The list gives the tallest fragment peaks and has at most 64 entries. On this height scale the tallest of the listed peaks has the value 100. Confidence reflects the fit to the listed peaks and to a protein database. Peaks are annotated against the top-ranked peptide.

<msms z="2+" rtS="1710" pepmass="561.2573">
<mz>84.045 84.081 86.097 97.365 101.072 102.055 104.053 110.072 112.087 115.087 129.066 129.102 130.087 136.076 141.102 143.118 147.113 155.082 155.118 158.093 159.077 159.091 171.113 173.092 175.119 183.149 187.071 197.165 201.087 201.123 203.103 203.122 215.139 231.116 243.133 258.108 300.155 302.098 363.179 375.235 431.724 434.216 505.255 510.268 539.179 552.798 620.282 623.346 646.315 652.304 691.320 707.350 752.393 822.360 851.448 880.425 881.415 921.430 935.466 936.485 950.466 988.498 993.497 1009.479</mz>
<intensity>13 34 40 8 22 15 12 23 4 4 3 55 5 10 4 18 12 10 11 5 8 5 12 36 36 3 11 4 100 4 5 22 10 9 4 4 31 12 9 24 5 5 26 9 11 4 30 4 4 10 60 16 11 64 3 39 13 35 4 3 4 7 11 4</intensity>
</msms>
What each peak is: {"y1": 175.119, "y3": 363.179, "y4": 434.216, "y5": 505.255, "y6": 620.282, "y7": 691.320, "y8": 822.360, "y9": 921.430, "b2": 201.087, "b3": 300.155, "y1-NH3": 158.093, "a2": 173.092, "internal AG-CO": 101.072, "internal AG": 129.066, "internal AD-CO": 159.077, "internal AD": 187.071, "internal VM-CO": 203.122, "internal VM": 231.116, "internal ADA": 258.108, "immonium E-H2O": 84.045, "immonium E": 102.055, "immonium M": 104.053, "immonium R-NH3": 112.087}
Best match: AEVMADAAGMR
Probability correct: 0.99
PTMs: none; Calculated monoisotopic mass: 1120.5005 Da; Backbone bonds with an ion: 8 of 10; Taxon: Paracoccus denitrificans; Neutral mass: 1120.500 Da; Residues the ladder does not order: A1-E2, G9-M10

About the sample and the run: Sample: Paracoccus denitrificans SD1. Cell pellets lysed in detergent with heat and sonication, reduced (TCEP), alkylated (iodoacetamide), SP3 cleanup and tryptic digest, C18 desalting; nanoLC C18 reversed-phase, Orbitrap, data-independent acquisition. Conditions of this sample: material: cells. Protease: trypsin. Instrument: Orbitrap Exploris 480, HCD.